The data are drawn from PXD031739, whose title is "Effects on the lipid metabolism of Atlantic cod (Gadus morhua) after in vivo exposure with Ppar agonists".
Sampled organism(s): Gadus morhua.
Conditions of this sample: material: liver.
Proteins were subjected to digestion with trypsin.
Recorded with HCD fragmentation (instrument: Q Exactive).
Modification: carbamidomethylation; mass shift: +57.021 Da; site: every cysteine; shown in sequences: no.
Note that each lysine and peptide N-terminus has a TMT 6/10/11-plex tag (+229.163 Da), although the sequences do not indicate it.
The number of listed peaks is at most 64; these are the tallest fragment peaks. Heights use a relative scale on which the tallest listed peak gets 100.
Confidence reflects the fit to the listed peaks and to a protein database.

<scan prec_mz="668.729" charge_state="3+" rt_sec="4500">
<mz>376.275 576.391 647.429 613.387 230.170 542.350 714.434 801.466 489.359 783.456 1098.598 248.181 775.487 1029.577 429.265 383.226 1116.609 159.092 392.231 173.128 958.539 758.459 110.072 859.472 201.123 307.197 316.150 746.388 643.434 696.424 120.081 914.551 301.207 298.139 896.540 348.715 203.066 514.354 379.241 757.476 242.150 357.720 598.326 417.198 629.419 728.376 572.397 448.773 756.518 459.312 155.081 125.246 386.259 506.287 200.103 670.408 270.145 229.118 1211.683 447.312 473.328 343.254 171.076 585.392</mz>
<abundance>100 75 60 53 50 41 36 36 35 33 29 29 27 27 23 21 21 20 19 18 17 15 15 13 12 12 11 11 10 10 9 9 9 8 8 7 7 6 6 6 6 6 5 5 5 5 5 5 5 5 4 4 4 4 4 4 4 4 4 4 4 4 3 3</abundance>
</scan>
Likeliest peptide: AQLATSLDSLQASIK
Confidence in the match: confident
PTMs: only the fixed ones
Matched intensity: 76%
Cleavages seen: 14 of 14
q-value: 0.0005
Interpreted peaks:
y1	376.275
y2	489.359
y3	576.391
y4	647.429
y5	775.487
b1	301.207
b2	429.265
b3	542.350
b4	613.387
b5	714.434
b6	801.466
b7	914.551
b8	1029.577
b9	1116.609
y4-H2O	629.419
y5-H2O	757.476
y5-NH3	758.459
y5-H2O++	379.241
b5-H2O	696.424
b6-H2O	783.456
b7-H2O	896.540
b9-H2O	1098.598
b10-H2O	1211.683
a3	514.354
a4	585.392
int SL-CO	173.128
int QA	200.103
int SL	201.123
int DS	203.066
int LD	229.118
int QL	242.150
int SLD-H2O	298.139
int SLD	316.150
int TSLD	417.198
tag ion	230.170